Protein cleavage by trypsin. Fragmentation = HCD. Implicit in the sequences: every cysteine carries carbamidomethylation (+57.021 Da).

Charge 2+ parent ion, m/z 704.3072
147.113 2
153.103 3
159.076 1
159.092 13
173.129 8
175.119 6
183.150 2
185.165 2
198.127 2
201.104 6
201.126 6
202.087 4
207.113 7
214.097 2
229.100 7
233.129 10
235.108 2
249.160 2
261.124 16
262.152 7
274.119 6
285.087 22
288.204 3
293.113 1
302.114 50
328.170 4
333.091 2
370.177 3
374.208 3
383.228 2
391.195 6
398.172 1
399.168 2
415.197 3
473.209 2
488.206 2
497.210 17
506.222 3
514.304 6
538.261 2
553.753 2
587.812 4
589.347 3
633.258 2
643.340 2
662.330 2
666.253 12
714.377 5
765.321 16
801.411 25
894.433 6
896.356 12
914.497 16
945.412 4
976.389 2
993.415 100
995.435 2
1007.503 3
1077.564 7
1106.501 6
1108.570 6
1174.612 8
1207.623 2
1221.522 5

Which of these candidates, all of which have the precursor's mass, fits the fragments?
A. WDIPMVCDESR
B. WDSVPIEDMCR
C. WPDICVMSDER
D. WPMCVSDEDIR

Best fit: A

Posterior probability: 0.99
Peak identities: 993.42 [y8] | 302.11 [b2] | 497.21 [y8 2+] | 765.32 [y6] | 159.09 [imm(W)] | 896.36 [y7] | 666.25 [y5] | 229.10 [internal PM] | 262.15 [y2] | 201.10 [internal PM-CO] | 391.20 [y3] | 175.12 [y1] | 1106.50 [y9] | 274.12 [a2] | 1221.52 [y10] | 328.17 [internal PMV] | 415.20 [b3] | 506.22 [y4] | 553.75 [y9 2+] | 976.39 [y8-NH3] | 488.21 [y4-H2O]